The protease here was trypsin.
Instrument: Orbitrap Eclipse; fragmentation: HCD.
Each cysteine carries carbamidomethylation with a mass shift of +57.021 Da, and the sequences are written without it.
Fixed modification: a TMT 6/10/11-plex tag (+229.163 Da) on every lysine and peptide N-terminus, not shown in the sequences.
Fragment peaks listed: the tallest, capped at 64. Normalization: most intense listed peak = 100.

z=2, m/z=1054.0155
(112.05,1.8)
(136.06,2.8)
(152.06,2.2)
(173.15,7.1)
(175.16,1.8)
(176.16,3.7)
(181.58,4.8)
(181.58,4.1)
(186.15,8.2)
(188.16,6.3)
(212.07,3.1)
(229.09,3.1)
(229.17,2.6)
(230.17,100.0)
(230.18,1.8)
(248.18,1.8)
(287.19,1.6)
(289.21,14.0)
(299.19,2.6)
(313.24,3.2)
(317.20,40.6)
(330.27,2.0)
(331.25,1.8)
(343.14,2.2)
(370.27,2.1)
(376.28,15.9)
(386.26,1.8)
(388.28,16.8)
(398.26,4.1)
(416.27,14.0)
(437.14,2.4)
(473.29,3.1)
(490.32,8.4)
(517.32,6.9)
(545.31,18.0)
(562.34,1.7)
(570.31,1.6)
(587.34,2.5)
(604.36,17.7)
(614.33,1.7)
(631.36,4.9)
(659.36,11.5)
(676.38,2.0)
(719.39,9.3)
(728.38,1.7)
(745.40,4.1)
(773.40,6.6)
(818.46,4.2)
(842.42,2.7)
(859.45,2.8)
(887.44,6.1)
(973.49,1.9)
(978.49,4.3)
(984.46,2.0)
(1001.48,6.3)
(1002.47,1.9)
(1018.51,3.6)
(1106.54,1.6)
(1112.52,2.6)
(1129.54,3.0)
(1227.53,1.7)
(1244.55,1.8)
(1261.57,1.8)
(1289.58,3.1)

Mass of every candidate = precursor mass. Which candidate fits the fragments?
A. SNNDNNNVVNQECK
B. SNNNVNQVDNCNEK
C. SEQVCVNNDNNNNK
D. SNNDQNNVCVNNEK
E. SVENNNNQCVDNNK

Answer E: SVENNNNQCVDNNK. Matching the b and y ions to the spectrum gives 2 for A, 2 for B, 4 for C, 2 for D and 16 for E.

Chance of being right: 99%
Fragment assignments:
mz,ion
376.28,y1 +K
490.32,y2 +N
604.36,y3 +N
719.39,y4 +D
818.46,y5 +V
978.49,y6 +C
1106.54,y7 +Q
317.20,b1 +S
416.27,b2 +V
545.31,b3 +E
659.36,b4 +N
773.40,b5 +N
887.44,b6 +N
1001.48,b7 +N
1129.54,b8 +Q
1289.58,b9 +C
473.29,y2-NH3
587.34,y3-NH3
398.26,b2-H2O
984.46,b7-NH3
1112.52,b8-NH3
289.21,a1
388.28,a2
517.32,a3
631.36,a4
745.40,a5
859.45,a6
973.49,a7
1261.57,a9
229.09,NN internal
343.14,NNN internal
230.17,whole tag